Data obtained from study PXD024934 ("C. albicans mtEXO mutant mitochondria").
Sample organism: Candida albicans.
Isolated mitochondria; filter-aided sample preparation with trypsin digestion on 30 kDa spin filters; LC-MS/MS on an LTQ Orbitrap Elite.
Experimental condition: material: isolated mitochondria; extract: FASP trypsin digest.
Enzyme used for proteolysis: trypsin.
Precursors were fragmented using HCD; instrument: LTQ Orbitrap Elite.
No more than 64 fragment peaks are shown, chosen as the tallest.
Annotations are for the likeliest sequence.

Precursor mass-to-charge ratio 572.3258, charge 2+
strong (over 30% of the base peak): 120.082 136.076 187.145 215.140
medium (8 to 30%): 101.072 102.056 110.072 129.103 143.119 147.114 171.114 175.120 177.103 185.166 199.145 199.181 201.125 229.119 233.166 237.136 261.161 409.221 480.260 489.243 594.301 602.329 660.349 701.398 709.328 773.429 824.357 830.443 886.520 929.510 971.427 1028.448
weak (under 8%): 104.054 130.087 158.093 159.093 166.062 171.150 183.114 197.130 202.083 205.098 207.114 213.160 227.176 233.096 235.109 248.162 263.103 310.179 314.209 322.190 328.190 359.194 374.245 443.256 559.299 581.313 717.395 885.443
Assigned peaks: Q immonium at 101.072 | E immonium at 102.056 | y1-17 at 158.093 | y1 at 175.120 | a2 at 187.145 | b2-18 at 197.130 | b2 at 215.140 | int. VEV-18 at 310.179 | b3 at 314.209 | int. VEV at 328.190 | b4 at 443.256 | y4 at 489.243 | y5 at 602.329 | y6 at 701.398 | y7 at 830.443 | y8 at 929.510
Peptide: TLVEVLGQER
Est. probability: 0.99
Other candidates: nothing close
Modified residues: none
Theoretical neutral mass: 1142.6295 Da
Precursor mass error: +6.6 ppm
Intensity explained: 32%
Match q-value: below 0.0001
From protein: Gcn1p (GCN1, A0A1D8PIR2)
Position in protein: 1659-1668
Protein's organism: Candida albicans
Observed mass: 1142.637 Da
Order not fixed by the main ion series: T1-L2, G7-E9
Probably co-isolated: LGFDDNASFR (2+, m/z 571.27): b2 at 171.114 | y2 at 322.190 | y3 at 409.221 | y4 at 480.260 | y5 at 594.301 | y6 at 709.328 | y7 at 824.357 | y8 at 971.427 | y9 at 1028.448